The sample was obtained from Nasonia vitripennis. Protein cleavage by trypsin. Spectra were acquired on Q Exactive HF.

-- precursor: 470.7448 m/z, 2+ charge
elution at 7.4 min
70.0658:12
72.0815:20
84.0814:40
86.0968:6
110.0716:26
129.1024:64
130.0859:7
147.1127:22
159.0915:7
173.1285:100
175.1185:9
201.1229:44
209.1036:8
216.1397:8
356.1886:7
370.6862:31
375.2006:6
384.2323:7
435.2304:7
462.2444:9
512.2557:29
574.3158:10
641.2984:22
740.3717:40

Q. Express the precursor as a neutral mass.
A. 939.475 Da, which is the difference m/z − 1.00728 multiplied by 2.

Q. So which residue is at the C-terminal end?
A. It is arginine (R).

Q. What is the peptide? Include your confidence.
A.
1. TVVEHEAR: 99%

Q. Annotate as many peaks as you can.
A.
72.0815 imm. V
110.0716 imm. H
173.1285 a_2
175.1185 y_1
201.1229 b_2
370.6862 y_6++
375.2006 y_3
512.2557 y_4
641.2984 y_5
740.3717 y_6

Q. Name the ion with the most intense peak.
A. The ion observed at m/z 173.1285 is a_2. It represents the first 2 residues (TV), charge 1+, minus CO.